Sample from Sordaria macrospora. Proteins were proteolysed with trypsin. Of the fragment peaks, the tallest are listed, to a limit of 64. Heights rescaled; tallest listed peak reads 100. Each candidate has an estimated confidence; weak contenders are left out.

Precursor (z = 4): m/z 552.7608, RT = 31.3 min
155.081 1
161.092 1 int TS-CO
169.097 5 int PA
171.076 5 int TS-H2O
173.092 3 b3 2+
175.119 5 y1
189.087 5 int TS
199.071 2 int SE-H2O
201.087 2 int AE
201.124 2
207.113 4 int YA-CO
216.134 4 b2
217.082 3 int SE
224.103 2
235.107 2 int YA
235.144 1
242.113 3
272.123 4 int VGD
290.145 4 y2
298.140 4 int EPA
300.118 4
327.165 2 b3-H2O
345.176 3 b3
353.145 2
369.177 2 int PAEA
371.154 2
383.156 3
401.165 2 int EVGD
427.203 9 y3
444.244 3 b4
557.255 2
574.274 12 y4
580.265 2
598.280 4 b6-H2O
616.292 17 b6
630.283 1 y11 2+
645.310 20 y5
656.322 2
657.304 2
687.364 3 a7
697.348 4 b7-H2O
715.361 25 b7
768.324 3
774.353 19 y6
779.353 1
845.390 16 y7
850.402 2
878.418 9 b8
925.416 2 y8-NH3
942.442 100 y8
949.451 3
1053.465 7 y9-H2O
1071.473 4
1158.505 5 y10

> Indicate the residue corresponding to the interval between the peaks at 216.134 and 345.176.
The residue mass of glutamate (E) is 129.043, which matches the gap of 129.042.

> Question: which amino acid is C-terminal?
Residue: arginine (R).

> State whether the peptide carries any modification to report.
No, nothing to report.

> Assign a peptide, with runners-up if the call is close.
1) SKEVGDVYATSEPAEAFHDR - 99%

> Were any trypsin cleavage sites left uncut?
Total missed: 1 (after K2).

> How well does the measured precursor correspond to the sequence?
+0.5 ppm, based on a calculated m/z of 552.7605.

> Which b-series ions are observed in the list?
b2, b3, b4, b6, b7 and b8.